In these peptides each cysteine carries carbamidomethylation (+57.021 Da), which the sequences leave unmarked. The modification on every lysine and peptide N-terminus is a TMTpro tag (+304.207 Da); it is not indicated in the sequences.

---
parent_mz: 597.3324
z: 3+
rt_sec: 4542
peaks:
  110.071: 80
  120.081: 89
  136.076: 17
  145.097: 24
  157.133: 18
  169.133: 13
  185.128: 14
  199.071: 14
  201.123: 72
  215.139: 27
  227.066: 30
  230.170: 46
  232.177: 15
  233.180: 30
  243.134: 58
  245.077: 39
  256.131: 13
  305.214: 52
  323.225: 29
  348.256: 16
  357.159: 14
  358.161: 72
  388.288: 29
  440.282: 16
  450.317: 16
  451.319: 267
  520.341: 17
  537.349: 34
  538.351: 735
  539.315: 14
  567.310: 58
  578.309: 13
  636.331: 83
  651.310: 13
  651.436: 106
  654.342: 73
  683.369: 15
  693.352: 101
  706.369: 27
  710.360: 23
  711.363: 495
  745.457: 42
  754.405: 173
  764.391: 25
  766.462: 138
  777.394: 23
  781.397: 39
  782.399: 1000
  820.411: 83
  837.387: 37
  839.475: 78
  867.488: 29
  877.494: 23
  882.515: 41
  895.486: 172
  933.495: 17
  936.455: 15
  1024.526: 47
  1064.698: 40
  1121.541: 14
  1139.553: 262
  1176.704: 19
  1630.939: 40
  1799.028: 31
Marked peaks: 451.319 y1 +K | 538.351 y2 +S | 651.436 y3 +I | 766.462 y4 +D | 567.310 b2 +DF | 654.342 b3 +S | 711.363 b4 +G | 782.399 b5 +A | 895.486 b6 +L | 1024.526 b7 +E | 1139.553 b8 +D | 520.341 y2-H2O | 877.494 y5-H2O | 636.331 b3-H2O | 693.352 b4-H2O | 764.391 b5-H2O | 1121.541 b8-H2O | 539.315 a2 | 683.369 a4 | 754.405 a5 | 867.488 a6 | 157.133 int AL-CO | 185.128 int AL | 201.123 int IS | 215.139 int LE-CO | 227.066 int ED-H2O | 243.134 int LE | 245.077 int ED | 358.161 int LED | 120.081 immonium F | 305.214 cleaved tag
First choice: DFSGALEDISK
Match confidence: confident
Modified residues: only the fixed ones | Calculated monoisotopic mass: 1788.9755 Da | Explained intensity: 81% | Cleavages seen: 9 of 10 | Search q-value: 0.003 | Neutral mass: 1788.975 Da | Peptide ends: one end was not made by the enzyme | Residues whose order the peaks leave open: D1-F2

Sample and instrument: Biological source: Rattus norvegicus. Recorded for this sample: material: hippocampus; time: aged (70 weeks old at start); tmt mix: ethanol gavage and water gavage rats; fraction: 23. Proteolysis was carried out with trypsin. The measurements were made on Q Exactive HF.